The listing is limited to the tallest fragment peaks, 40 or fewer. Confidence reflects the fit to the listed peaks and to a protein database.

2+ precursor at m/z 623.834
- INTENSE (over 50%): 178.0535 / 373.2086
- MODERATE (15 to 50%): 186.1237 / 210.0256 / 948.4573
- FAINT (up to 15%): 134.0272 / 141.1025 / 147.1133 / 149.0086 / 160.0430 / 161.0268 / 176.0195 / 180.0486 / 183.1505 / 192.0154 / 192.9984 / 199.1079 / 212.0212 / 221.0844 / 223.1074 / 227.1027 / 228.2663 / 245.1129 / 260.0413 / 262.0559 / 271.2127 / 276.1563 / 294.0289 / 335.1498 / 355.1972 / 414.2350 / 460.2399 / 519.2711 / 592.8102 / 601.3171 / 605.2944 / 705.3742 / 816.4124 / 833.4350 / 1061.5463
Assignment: (cam)-KIDQSVAIC(cam)R
How sure: 0.70
Also possible: K(cam)IDQSVAIC(cam)R (prob. 0.20)
Positional isomers that this scan does not fully resolve.
Measured neutral mass: 1245.653 Da
Annotated peaks, assuming the first: 186.12 = b1; 271.21 = a2; 335.15 = y2; 414.24 = b3; 519.27 = y4; 601.32 = y5-NH3; 705.37 = y6; 833.44 = y7; 948.46 = y8; 1061.55 = y9

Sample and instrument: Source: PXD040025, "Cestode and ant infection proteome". Sample from Temnothorax nylanderi. The study asks how the cestode Anomotaenia brevis changes its ant intermediate host Temnothorax nylanderi, which lives longer and changes behaviour and colour when infected. Haemolymph proteomes of infected ants and uninfected ants were compared to find parasite-secreted proteins and shifts in host proteins. Haemolymph in ammonium bicarbonate, reduced (DTT), alkylated (iodoacetamide), LysC/trypsin digested, C18 StageTip; nanoLC 50 cm C18, 90 min gradient, Orbitrap Exploris 480 Top20 DDA with HCD. enzyme=trypsin. Peptides were fragmented with HCD.